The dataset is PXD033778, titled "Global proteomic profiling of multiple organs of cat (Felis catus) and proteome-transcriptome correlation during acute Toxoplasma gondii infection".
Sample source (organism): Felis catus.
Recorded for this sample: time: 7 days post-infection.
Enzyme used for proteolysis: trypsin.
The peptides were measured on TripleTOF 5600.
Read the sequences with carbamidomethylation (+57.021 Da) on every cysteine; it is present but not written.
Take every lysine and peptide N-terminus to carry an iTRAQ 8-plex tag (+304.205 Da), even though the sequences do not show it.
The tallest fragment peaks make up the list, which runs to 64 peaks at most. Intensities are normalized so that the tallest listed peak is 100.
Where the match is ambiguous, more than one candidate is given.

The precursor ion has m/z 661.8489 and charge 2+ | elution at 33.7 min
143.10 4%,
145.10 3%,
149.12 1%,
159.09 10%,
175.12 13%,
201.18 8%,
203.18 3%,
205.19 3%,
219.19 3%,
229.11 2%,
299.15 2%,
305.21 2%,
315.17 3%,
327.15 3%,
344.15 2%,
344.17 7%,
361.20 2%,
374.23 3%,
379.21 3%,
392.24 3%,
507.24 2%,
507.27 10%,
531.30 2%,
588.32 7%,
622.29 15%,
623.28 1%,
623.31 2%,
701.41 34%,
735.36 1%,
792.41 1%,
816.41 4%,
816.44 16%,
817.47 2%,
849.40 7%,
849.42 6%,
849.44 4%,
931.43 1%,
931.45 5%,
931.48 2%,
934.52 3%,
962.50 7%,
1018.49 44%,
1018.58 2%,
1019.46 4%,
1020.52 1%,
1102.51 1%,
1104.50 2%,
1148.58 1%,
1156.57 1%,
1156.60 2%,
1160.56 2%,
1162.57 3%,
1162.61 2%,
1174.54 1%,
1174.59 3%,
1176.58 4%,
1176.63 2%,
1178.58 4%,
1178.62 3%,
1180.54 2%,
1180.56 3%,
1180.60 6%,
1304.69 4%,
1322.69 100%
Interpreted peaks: 159.09 -> imm(W) | 175.12 -> y1 | 344.17 -> y2-NH3 | 361.20 -> y2 | 392.24 -> b1 | 507.27 -> b2 | 531.30 -> y4 | 588.32 -> y5 | 622.29 -> b3 | 701.41 -> y6 | 792.41 -> b5 | 816.44 -> y7 | 849.42 -> b6 | 931.45 -> y8 | 962.50 -> b7 | 1148.58 -> b8 | 1322.69 -> prec
Top candidate: SDDLGGLWR
Match confidence: 99%
Modifications: only the fixed ones
Chemical formula: C51[13C]7H91N16[15N]O18
Calculated monoisotopic mass: 1321.6933 Da
Bond coverage: 8 of 8
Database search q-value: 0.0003
Measured neutral mass: 1321.683 Da